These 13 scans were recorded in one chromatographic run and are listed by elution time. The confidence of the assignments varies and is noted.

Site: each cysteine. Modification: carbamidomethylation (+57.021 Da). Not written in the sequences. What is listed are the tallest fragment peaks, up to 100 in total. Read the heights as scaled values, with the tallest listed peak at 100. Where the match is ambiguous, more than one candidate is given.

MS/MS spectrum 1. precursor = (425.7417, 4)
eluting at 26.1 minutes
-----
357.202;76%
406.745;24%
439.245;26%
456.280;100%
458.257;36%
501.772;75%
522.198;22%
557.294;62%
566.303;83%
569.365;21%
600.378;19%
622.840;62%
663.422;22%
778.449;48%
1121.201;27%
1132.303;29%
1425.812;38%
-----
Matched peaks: 663.42 -> y6+ | 778.45 -> y7+ | 458.26 -> y8++ | 501.77 -> y9++ | 566.30 -> y10++ | 622.84 -> y11++ | 456.28 -> b4+ | 569.37 -> b5+ | 557.29 -> y10-H2O++
Proposed sequence: KDLVIESHDAAFKVK
How sure: 0.90
Mods: none | Share of listed intensity explained: 66% | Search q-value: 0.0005 | Residues whose order the peaks leave open: K1-V4, A10-K15

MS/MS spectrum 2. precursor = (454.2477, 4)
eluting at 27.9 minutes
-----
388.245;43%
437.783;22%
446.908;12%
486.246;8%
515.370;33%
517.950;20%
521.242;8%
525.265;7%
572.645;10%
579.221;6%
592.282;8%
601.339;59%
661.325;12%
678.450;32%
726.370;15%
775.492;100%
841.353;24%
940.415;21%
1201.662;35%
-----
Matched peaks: 515.37 -> y4+ | 775.49 -> y6+ | 388.25 -> y6++ | 437.78 -> y7++ | 1201.66 -> y10+ | 601.34 -> y10++ | 446.91 -> y11+++ | 517.95 -> y13+++ | 940.42 -> b8+
Proposed sequence: VYVNHPDDVPYKVIR
How sure: 0.90
Mods: none | Share of listed intensity explained: 72% | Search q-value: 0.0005 | Residues whose order the peaks leave open: V1-Y2, V3-N4, P6-D8, P10-Y11, K12-R15

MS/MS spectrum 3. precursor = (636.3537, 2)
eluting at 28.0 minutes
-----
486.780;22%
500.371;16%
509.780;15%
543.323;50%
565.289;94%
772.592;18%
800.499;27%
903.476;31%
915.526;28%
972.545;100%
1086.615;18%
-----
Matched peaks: 800.50 -> y7+ | 915.53 -> y8+ | 972.55 -> y9+ | 486.78 -> y9++ | 543.32 -> y10++
Proposed sequence: GEIGDGKDILVR
How sure: 0.90
Mods: none | Share of listed intensity explained: 54% | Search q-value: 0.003 | Residues whose order the peaks leave open: G1-E2, G6-R12

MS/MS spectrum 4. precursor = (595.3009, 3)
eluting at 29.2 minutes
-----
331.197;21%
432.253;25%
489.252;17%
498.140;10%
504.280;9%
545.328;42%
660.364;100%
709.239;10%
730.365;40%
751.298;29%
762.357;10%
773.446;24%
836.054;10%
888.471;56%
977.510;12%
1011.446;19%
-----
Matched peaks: 331.20 -> y3+ | 432.25 -> y4+ | 545.33 -> y5+ | 660.36 -> y6+ | 773.45 -> y7+ | 888.47 -> y8+ | 762.36 -> y14++ | 1011.45 -> b9+ | 730.37 -> y14-CH4SO++
Proposed sequence: FLKESGSM(+15.99)DLDITSPK
How sure: 0.90
Mods: oxidation on M8 | Share of listed intensity explained: 78% | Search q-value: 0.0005 | Residues whose order the peaks leave open: F1-L2, K3-M8, S14-K16

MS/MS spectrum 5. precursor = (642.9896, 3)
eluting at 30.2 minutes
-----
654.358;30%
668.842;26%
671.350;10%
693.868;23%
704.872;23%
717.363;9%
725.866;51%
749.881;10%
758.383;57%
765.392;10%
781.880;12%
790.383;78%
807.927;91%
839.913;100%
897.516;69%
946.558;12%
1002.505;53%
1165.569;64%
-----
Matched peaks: 946.56 -> y8+ | 668.84 -> y12++ | 725.87 -> y13++ | 790.38 -> y14++ | 839.91 -> y15++ | 693.87 -> y13-CH4SO++ | 758.38 -> y14-CH4SO++ | 781.88 -> y14-NH3++
Proposed sequence: TFVENGM(+15.99)ADGRLCIVTK
How sure: 0.90
Mods: oxidation on M7 | Share of listed intensity explained: 49% | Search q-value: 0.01 | Residues whose order the peaks leave open: T1-F2, G6-D9, G10-K17

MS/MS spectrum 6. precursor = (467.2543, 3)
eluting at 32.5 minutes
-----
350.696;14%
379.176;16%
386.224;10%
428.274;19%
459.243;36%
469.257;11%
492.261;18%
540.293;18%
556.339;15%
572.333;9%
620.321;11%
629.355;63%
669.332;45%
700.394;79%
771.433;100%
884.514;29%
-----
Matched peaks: 459.24 -> y3+ | 572.33 -> y4+ | 629.36 -> y5+ | 700.39 -> y6+ | 350.70 -> y6++ | 771.43 -> y7+ | 386.22 -> y7++ | 884.51 -> y8+
Proposed sequence: TNASAALAAGIFHR
How sure: 0.90
Mods: none | Share of listed intensity explained: 69% | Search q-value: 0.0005 | Residues whose order the peaks leave open: T1-A6, F12-R14

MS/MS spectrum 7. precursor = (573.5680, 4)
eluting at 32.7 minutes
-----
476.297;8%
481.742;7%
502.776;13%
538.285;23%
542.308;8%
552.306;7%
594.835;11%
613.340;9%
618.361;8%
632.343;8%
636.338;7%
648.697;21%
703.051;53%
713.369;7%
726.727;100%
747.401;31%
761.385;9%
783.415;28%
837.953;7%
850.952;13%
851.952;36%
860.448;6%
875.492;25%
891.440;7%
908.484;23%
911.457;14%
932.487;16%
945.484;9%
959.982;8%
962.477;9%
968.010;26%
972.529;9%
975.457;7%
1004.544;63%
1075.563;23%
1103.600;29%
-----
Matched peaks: 618.36 -> y5+ | 747.40 -> y6+ | 875.49 -> y7+ | 1004.54 -> y8+ | 502.78 -> y8++ | 1103.60 -> y9+ | 552.31 -> y9++ | 783.42 -> y13++ | 851.95 -> y14++ | 908.48 -> y15++ | 972.53 -> y16++ | 648.70 -> y16+++ | 703.05 -> y17+++ | 726.73 -> y18+++ | 1075.56 -> b9+ | 538.29 -> b9++ | 594.84 -> b10++ | 968.01 -> b16++ | 542.31 -> internal-YKLH
Proposed sequence: IAYKLHYGELVEKENFLPK
How sure: 0.99
Mods: none | Share of listed intensity explained: 78% | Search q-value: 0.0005 | Residues whose order the peaks leave open: Y7-E9, N15-F16, L17-K19

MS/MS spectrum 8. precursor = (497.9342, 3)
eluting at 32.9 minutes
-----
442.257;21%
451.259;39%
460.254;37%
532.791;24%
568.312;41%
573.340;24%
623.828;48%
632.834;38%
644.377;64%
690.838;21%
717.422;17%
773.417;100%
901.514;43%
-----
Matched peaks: 460.25 -> y4+ | 573.34 -> y5+ | 644.38 -> y6+ | 773.42 -> y7+ | 901.51 -> y8+ | 451.26 -> y8++ | 532.79 -> y9++ | 568.31 -> y10++ | 632.83 -> y11++ | 442.26 -> y8-H2O++ | 623.83 -> y11-H2O++
Proposed sequence: NLEAYKEALEGVR
How sure: 0.99
Mods: none | Share of listed intensity explained: 93% | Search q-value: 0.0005 | Residues whose order the peaks leave open: N1-L2, E10-R13

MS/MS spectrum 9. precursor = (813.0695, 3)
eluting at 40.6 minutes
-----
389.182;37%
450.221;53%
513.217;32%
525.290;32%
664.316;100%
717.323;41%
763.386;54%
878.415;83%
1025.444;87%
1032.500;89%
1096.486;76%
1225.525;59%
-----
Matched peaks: 450.22 -> y4+ | 664.32 -> y6+ | 763.39 -> y7+ | 878.42 -> y8+ | 1025.44 -> y9+ | 1096.49 -> y10+ | 1225.53 -> y11+
Proposed sequence: AVFPSVIGAVDGVEAM(+15.99)DVDVDSTK
How sure: 0.90
Mods: oxidation on M16 | Share of listed intensity explained: 69% | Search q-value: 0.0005 | Residues whose order the peaks leave open: A1-V13, D19-V20, D21-K24

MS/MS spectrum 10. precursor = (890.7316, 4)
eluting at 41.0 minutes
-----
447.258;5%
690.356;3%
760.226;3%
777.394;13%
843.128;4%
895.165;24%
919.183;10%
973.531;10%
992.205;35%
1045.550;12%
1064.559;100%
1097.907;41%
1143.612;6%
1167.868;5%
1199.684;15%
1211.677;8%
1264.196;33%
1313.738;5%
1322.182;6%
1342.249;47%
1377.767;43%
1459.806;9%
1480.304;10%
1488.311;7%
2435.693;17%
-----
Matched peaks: 447.26 -> y4+ | 1199.68 -> y22++ | 1264.20 -> y23++ | 843.13 -> y23+++ | 1313.74 -> y24++ | 1342.25 -> y25++ | 895.17 -> y25+++ | 1377.77 -> y26++ | 992.21 -> y28+++ | 1045.55 -> y29+++ | 1064.56 -> y30+++
Proposed sequence: VAVVGCGYAGVELAATISERLQDRGIVQSINVSK
How sure: 0.90
Mods: only the fixed ones | Share of listed intensity explained: 69% | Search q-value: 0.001 | Residues whose order the peaks leave open: V1-V4, G7-Y8, L13-I30, N31-K34

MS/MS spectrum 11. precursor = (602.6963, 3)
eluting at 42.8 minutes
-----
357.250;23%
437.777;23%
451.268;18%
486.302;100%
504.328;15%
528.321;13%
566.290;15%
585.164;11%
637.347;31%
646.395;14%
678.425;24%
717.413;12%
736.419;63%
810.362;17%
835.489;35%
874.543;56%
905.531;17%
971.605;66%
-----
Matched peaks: 678.43 -> y6+ | 874.54 -> y8+ | 437.78 -> y8++ | 971.61 -> y9+ | 486.30 -> y9++ | 451.27 -> b4+ | 637.35 -> b5+ | 736.42 -> b6+ | 835.49 -> b7+ | 528.32 -> internal-PVFLA
Proposed sequence: VTHLWVVPPVFLALSK
How sure: 0.90
Mods: none | Share of listed intensity explained: 78% | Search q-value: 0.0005 | Residues whose order the peaks leave open: V1-L4, P9-V10, F11-K16

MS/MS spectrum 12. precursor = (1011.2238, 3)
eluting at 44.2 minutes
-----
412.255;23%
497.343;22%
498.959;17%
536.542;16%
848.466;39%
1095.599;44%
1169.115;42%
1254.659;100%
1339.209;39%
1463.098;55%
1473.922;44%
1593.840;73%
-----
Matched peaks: 848.47 -> y7+ | 1593.84 -> y14+ | 1095.60 -> y20++ | 1169.12 -> y21++ | 1339.21 -> y25++ | 412.26 -> b5+
Proposed sequence: IGLAGLAVM(+15.99)GQNLALNIADKGFPISVYNR
How sure: 0.60

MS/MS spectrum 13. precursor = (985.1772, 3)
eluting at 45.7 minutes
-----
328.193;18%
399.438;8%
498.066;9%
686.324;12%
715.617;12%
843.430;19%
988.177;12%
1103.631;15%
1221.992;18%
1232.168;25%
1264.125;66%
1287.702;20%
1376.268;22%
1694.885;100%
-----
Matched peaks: 1287.70 -> y11+ | 1694.89 -> y14+ | 1264.13 -> y22++ | 328.19 -> b3+
Proposed sequence: LDVVPGAM(+15.99)ELAFPFYTLEDAIRVNEK
How sure: 0.60

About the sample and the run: In terms of species, the sample is from Arabidopsis thaliana. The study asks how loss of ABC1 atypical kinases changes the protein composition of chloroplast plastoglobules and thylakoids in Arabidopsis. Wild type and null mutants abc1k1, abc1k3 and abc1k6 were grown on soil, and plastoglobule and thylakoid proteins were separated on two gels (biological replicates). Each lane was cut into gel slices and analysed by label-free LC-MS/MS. The sample: strain: Col-0; time: 2.5 weeks growth; medium: soil, 16 hour photoperiod. Protease used: trypsin. The mass spectrometer used for acquisition was Q Exactive.